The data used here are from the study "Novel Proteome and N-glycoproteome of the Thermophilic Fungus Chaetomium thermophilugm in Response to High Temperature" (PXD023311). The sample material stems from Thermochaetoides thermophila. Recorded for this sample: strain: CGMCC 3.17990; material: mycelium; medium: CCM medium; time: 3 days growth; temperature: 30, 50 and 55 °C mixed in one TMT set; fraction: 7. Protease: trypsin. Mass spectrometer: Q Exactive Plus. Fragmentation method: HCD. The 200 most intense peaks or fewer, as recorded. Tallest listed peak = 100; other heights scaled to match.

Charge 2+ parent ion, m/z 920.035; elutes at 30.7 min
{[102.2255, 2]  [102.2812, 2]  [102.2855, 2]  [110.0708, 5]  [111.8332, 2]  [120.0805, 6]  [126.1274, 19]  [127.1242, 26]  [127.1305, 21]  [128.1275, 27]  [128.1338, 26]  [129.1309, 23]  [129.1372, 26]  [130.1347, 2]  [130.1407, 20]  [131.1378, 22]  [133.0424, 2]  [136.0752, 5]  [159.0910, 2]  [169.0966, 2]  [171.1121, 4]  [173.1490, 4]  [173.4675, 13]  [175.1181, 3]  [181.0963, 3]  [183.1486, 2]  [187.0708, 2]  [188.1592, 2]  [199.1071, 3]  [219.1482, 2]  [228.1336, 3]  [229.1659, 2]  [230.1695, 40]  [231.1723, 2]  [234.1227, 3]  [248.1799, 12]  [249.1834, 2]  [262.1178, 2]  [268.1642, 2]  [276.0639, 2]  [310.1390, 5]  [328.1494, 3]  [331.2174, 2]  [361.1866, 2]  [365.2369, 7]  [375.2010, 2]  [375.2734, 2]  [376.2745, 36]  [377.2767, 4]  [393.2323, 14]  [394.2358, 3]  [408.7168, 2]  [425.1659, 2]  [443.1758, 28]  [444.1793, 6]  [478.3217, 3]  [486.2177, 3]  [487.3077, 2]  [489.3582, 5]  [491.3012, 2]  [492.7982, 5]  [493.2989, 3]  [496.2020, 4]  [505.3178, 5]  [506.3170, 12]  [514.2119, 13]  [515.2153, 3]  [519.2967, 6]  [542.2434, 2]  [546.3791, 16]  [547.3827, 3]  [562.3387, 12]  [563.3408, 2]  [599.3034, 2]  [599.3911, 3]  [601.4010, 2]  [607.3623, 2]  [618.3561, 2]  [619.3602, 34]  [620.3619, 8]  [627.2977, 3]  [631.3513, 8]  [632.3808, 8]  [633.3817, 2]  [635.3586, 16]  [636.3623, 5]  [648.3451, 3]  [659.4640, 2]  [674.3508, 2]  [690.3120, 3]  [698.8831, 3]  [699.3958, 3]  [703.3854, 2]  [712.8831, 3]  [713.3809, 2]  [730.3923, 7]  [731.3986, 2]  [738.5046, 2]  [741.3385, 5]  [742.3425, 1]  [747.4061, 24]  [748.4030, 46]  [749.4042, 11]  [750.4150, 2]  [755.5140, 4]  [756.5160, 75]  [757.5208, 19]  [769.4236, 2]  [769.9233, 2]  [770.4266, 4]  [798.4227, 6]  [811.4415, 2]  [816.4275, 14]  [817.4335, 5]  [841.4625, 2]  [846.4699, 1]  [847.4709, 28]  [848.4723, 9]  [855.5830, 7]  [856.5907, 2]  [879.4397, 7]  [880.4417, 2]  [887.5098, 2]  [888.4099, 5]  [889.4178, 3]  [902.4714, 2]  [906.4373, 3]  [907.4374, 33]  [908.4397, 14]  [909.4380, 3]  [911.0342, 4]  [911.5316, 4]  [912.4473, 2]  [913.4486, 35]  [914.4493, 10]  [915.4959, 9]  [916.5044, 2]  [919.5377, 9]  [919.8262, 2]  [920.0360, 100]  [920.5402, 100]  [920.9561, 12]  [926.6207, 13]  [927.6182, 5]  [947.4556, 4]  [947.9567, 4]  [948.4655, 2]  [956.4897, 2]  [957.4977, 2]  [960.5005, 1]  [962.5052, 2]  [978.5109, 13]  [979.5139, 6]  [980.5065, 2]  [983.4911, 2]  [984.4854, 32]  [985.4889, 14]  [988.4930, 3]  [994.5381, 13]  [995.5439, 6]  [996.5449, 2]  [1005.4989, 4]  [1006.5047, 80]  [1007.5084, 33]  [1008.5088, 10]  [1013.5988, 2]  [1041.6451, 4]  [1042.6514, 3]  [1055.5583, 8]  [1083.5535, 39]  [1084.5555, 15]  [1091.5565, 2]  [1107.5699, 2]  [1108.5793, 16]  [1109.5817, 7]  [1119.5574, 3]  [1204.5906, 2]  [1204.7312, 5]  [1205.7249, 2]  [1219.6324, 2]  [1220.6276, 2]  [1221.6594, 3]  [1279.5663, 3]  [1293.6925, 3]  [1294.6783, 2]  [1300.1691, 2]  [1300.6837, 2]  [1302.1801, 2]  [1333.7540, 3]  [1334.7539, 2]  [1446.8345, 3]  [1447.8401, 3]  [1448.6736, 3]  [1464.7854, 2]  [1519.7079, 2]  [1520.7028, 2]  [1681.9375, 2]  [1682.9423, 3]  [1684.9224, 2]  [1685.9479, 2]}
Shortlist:
#1 (+229.16)-YLEYDAVPLGIK(+229.16) | almost certain
Mods: a TMT 6/10/11-plex tag on the N-terminus and a TMT 6/10/11-plex tag on K12
Calculated monoisotopic mass: 1838.0595 Da
Matched intensity: 52%
Bonds covered: 11 of 11
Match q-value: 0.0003
Protein match: Nuclear protein localization protein 4 (CTHT_0009420, G0S0B4)
Residues: 290-301
Taxon: Chaetomium thermophilum
Peak annotations: reporter = 126.1274; reporter = 127.1242; reporter = 127.1305; reporter = 128.1275; reporter = 128.1338; reporter = 129.1309; reporter = 129.1372; reporter = 130.1347; reporter = 130.1407; reporter = 131.1378; imm. Y = 136.0752; whole tag = 230.1695; whole tag iso1 = 231.1723; internal-AVP = 268.1642; a1 = 365.2369; y1 = 376.2745; y1 iso1 = 377.2767; b1 = 393.2323; b1 iso1 = 394.2358; a2 = 478.3217; y2 = 489.3582; b2 = 506.3170; y3 = 546.3791; y3 iso1 = 547.3827; a3 = 607.3623; b3 = 635.3586; b3 iso1 = 636.3623; y4 = 659.4640; y5 = 756.5160; y5 iso1 = 757.5208; a4 = 770.4266; b4 = 798.4227; y6 = 855.5830; y6 iso1 = 856.5907; p-H2O++ = 911.0342; p-H2O++ iso1 = 911.5316; b5 = 913.4486; b5 iso1 = 914.4493; p++ = 920.0360; p++ iso1 = 920.5402; y7 = 926.6207; y7 iso1 = 927.6182; a6 = 956.4897; a6 iso1 = 957.4977; b6 = 984.4854; b6 iso1 = 985.4889; y8 = 1041.6451; y8 iso1 = 1042.6514; a7 = 1055.5583; b7 = 1083.5535; b7 iso1 = 1084.5555; b9 = 1293.6925; y10 = 1333.7540; y10 iso1 = 1334.7539; y11 = 1446.8345; y11 iso1 = 1447.8401